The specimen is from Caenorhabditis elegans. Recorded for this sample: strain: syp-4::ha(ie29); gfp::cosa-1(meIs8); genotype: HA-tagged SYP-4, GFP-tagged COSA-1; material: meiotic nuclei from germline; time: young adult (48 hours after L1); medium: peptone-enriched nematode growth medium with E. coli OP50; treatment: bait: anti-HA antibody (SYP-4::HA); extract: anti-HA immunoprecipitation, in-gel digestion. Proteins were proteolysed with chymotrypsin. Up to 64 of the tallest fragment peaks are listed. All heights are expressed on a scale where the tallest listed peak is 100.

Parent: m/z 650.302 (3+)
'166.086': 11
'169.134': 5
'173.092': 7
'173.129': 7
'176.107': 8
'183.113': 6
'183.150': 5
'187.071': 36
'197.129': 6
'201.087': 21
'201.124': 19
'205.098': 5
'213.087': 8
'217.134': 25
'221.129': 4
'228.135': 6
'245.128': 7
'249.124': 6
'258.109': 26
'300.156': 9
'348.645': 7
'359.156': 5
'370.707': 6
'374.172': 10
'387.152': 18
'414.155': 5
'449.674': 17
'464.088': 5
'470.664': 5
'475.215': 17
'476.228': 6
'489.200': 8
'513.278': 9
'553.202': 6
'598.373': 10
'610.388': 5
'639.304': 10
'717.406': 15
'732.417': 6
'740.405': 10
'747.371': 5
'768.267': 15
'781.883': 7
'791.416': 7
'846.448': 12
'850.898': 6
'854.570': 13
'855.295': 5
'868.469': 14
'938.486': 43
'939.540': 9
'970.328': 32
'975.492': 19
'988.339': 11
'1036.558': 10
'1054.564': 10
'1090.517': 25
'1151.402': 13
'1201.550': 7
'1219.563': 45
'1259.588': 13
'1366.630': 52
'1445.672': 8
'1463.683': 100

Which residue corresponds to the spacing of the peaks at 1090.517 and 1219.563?
The gap amounts to 129.046; the matching residue is glutamate (E) at residue mass 129.043.

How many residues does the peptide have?
The peptide has 16 residues.

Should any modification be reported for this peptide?
No, none to report.

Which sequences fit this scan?
#1 DAAEVPFEDEEKLRDW, probability 99%

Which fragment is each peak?
int VP-28 169.134, int AE-28 173.092, b2 187.071, int VP 197.129, int AE 201.087, y1 205.098, int PF-28 217.134, int PF 245.128, b3 258.109, int AEV 300.156, a4 359.156, int PFE 374.172, b4 387.152, y3 476.228, int PFED 489.200, y5 717.406, y12^2+ 781.883, y6 846.448, y7 975.492, y8 1090.517, y9-18 1201.550, y9 1219.563, y10 1366.630, y11-18 1445.672, y11 1463.683